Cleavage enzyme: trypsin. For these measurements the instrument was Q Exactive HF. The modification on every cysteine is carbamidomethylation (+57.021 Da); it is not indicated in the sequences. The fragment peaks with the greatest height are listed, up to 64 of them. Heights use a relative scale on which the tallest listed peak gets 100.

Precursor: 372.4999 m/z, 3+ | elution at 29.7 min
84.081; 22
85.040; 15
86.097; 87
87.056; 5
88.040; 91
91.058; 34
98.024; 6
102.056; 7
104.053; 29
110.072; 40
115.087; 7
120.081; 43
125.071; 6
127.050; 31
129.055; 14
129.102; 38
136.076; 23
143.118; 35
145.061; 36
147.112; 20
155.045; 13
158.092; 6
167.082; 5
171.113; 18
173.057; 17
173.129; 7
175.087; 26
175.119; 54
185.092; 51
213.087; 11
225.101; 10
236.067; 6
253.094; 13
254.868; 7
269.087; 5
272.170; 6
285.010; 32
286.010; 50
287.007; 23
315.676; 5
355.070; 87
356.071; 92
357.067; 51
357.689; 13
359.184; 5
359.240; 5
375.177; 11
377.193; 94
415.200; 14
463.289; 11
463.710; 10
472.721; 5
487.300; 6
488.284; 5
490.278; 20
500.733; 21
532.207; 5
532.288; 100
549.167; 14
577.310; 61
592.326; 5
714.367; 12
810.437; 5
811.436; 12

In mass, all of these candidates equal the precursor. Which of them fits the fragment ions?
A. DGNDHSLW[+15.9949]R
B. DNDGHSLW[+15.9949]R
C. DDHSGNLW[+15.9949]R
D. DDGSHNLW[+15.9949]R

A
Count of matched b and y ions: 9 for A, 7 for B, 4 for C and 4 for D.

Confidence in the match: 90%
Ion assignments: 86.097 -> immonium L/I, 87.056 -> immonium N, 88.040 -> a1, 110.072 -> immonium H, 145.061 -> a2, 155.045 -> b2-H2O, 158.092 -> y1-NH3, 173.057 -> b2, 175.119 -> y1, 269.087 -> b3-H2O, 357.689 -> y5(2+), 359.184 -> y2-H2O, 377.193 -> y2, 415.200 -> y6(2+), 463.710 -> y7-NH3(2+), 490.278 -> y3, 500.733 -> y8(2+), 577.310 -> y4, 714.367 -> y5